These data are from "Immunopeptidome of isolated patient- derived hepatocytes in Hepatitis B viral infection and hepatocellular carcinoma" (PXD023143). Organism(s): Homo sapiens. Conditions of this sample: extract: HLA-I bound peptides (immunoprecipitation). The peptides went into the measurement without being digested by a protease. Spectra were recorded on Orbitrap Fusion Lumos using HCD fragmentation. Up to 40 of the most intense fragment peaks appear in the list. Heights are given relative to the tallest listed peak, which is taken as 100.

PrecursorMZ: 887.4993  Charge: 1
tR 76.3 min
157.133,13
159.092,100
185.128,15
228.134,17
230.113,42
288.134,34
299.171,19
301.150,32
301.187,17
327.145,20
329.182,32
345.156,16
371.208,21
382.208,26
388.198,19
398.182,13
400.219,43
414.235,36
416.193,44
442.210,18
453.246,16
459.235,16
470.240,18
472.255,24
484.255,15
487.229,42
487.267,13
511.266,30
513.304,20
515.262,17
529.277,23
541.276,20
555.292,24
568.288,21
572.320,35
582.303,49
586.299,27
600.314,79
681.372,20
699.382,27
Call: AIWTGAVAV
Est. probability: 85%
Close rivals: AASWAIVAV (15%)
Modified residues: none
Calculated mass: 886.4913 Da
Matched intensity: 56%
Bonds covered: 6 of 8
Protein: Transmembrane protein 176A (TMEM176A, Q96HP8)
Protein's organism: Homo sapiens
Identified fragments, taking the likeliest candidate:
- 157.133: a2+
- 159.092: W immonium
- 185.128: b2+
- 228.134: int(GAV)
- 230.113: int(TGA)
- 299.171: int(GAVA)
- 327.145: int(WTG-H2O)
- 329.182: int(TGAV)
- 345.156: int(WTG)
- 371.208: b3+
- 416.193: int(WTGA)
- 472.255: b4+
- 511.266: b5-H2O+
- 529.277: b5+
- 572.320: a6+
- 582.303: b6-H2O+
- 600.314: b6+
- 681.372: b7-H2O+
- 699.382: b7+